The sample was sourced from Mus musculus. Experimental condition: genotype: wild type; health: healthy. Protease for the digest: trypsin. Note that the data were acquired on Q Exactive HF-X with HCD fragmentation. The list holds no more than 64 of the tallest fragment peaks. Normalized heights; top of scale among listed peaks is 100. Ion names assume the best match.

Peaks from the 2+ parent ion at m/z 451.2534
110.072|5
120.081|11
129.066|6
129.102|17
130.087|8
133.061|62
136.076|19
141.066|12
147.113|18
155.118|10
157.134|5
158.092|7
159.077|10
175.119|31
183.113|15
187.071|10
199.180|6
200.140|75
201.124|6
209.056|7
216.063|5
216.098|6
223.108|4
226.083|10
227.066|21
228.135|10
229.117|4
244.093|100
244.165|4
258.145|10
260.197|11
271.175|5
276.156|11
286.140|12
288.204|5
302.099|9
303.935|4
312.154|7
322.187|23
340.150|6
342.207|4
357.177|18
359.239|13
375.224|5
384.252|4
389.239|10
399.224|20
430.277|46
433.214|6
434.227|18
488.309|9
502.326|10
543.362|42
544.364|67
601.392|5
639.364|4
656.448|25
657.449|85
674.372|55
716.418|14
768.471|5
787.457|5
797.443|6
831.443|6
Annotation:
y1 +K 147.11
y2 +E 276.16
y3 +L 389.24
y4 +L 502.33
y6 +GD 674.37
y7 +L 787.46
b2 +NL 228.14
y1-H2O 129.10
y1-NH3 130.09
y2-H2O 258.15
a2 200.14
What it could be:
#1 NLGDLLEK [0.99]
Calculated monoisotopic mass: 900.4916 Da | Precursor error: +0.7 ppm | Intensity explained: 21% | Cleavages seen: 6 of 7 | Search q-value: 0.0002 | From protein: Protein O-glucosyltransferase 3 (Poglut3, G5E897) | Protein's organism: Mus musculus | Neutral mass: 900.492 Da
Likely co-fragmented peptide: DQLLAAIR (2+, m/z 450.27): y1 175.12, b2 244.09, y2 288.20, b3 357.18, y3 359.24, y4 430.28, y5 543.36, y6 656.45